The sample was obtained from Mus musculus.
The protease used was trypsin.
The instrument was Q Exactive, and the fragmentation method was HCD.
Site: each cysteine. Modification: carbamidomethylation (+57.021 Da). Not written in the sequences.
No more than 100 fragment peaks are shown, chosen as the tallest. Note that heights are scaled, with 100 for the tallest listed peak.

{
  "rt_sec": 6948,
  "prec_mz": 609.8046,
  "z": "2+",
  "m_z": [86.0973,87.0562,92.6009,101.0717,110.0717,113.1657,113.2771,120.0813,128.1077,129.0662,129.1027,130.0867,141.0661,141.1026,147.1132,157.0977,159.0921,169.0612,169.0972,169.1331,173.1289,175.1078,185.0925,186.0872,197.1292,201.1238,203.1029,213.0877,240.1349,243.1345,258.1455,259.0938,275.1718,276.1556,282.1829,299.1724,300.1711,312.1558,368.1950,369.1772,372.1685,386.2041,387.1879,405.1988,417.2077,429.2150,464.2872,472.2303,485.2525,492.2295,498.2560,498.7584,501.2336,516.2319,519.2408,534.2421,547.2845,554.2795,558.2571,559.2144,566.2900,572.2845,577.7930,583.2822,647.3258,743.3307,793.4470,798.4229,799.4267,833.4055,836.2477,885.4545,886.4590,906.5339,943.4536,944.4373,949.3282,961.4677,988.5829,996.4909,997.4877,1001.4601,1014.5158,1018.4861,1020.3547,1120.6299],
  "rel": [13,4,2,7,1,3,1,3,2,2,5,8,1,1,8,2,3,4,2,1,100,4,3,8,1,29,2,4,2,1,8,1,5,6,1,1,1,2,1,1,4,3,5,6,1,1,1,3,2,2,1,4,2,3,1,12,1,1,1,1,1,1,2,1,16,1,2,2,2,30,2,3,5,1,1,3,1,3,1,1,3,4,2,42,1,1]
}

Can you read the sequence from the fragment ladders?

The precursor at m/z 609.8046 with charge 2+ has a neutral mass of 1217.595 Da.

Start at 19.018 (water plus a proton) and follow the y series from the C-terminus:
y1 147.1132: +128.0954 = K
y2 276.1556: +129.0424 = E
y3 405.1988: +129.0432 = E
y4 534.2421: +129.0433 = perhaps E
y5 647.3258: +113.0837 = L/I
y6 833.4055: +186.0797 = W
y7 961.4677: +128.0622 = Q
y8 1018.4861: +57.0184 = G
From the final y ion to the whole peptide (MH+): 200.12 = a gap (could be L/I + S, or T + V, in either order)

From the N-terminus, the b series, with one proton (1.007) as its origin:
b2 201.1238: +200.1165 = a gap (could be L/I + S, or T + V, in either order)
b3 258.1455: +57.0217 = G
b4 386.2041: +128.0586 = Q
b5 572.2845: +186.0804 = W
b(n) 943.4536: +371.1691 = an unassigned stretch
From the final b ion to the whole peptide (MH+ minus water): 257.14 = a gap (could be E + K, or R + T, in either order)

From these steps alone: [200.1165]GQWL[129.0433]EEK. Leu and Ile weigh the same, so both are written L.

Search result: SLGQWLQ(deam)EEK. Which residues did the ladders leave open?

The gap of 200.1165 is SL, calculated 200.116.
The gap of 129.0433 is Q(deam), calculated 129.043.
Peptide mass: 1217.593 Da (calculated).

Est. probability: 99%
Assignments:
mz,ion
86.0973,immonium L/I
101.0717,immonium Q
129.1027,y1-H2O
130.0867,y1-NH3
147.1132,y1
159.0921,immonium W
173.1289,a2
186.0872,internal-GQ
201.1238,b2
240.1349,b3-H2O
243.1345,internal-LQ(deam)
258.1455,b3
259.0938,internal-Q(deam)E
276.1556,y2
299.1724,internal-LGQ
300.1711,internal-WL
368.1950,b4-H2O
369.1772,b4-NH3
372.1685,internal-GQW
386.2041,b4
387.1879,y3-H2O
405.1988,y3
417.2077,y6 2+
429.2150,internal-WLQ(deam)
472.2303,y7-H2O 2+
485.2525,internal-LGQW
501.2336,y8-NH3 2+
516.2319,y4-H2O
534.2421,y4
558.2571,internal-WLQ(deam)E
566.2900,y9 2+
572.2845,b5
647.3258,y5
833.4055,y6
943.4536,b8
944.4373,y7-NH3
961.4677,y7
1001.4601,y8-NH3
1018.4861,y8